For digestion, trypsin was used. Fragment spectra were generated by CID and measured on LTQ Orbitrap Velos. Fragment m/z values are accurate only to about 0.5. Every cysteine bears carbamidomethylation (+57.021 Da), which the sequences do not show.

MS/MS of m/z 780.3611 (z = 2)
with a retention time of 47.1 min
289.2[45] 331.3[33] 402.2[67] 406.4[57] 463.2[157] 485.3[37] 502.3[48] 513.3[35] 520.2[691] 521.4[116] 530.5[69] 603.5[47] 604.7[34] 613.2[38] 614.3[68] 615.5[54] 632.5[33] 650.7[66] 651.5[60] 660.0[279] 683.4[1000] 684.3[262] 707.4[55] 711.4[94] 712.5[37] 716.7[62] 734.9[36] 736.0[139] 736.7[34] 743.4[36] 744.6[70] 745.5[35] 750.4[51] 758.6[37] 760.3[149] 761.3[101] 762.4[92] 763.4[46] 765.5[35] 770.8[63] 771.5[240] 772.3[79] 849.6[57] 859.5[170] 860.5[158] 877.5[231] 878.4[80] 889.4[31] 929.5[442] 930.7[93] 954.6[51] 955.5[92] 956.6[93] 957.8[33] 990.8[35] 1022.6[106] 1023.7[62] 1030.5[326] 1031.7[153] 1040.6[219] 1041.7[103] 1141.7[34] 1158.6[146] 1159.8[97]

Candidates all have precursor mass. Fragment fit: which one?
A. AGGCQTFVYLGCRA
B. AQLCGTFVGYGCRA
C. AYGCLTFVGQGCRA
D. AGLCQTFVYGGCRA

Choose D, AGLCQTFVYGGCRA. The number of matched b and y ions is 5 for A, 9 for B, 4 for C and 15 for D.

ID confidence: almost certain
Peak assignments:
* 406.4 = y3
* 463.2 = y4
* 520.2 = y5
* 683.4 = y6
* 929.5 = y8
* 1030.5 = y9
* 1158.6 = y10
* 660.0 = y11(2+)
* 402.2 = b4
* 877.5 = b8
* 1040.6 = b9
* 513.3 = b5-17
* 614.3 = b6-17
* 859.5 = b8-18
* 750.4 = a7
* 736.0 = b13(2+) or y13-18(2+)
* 771.5 = precursor-18(2+)
* 521.4 = y5 iso1
* 684.3 = y6 iso1
* 878.4 = b8 iso1
* 930.7 = y8 iso1
* 1031.7 = y9 iso1
* 1041.7 = b9 iso1
* 1159.8 = y10 iso1